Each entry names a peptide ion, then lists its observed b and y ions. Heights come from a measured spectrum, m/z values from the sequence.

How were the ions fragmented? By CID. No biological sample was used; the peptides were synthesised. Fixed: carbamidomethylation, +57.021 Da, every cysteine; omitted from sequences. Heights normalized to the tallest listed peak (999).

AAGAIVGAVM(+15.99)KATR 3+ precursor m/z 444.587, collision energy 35
143.081 30 b2
200.103 30 b3
271.140 60 b4
384.224 80 b5
396.723 20 y7^2
425.234 220 y8^2
475.299 539 y4
483.293 60 b6
531.310 460 y10^2
566.829 80 y11^2
595.340 999 y12^2
630.858 30 y13^2

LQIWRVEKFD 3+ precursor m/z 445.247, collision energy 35
242.150 100 b2
355.234 10 b3
397.214 10 y6^2
490.253 90 y7^2
538.251 10 y4
546.795 999 y8^2
610.825 80 y9^2

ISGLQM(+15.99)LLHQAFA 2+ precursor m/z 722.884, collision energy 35
237.123 70 y2
258.145 10 b3
371.229 20 b4
436.219 40 y4
473.744 10 y8^2
499.287 30 b5
505.279 60 b9^2
537.774 20 y9^2
569.308 140 b10^2
573.278 260 y5
604.826 999 b11^2
646.323 130 b6
666.342 40 y12^2
678.361 969 b12^2
686.362 90 y6
759.407 60 b7
799.446 50 y7
872.491 140 b8
946.482 60 y8
1009.550 110 b9
1074.540 50 y9
1137.609 50 b10
1208.646 330 b11
1244.646 20 y11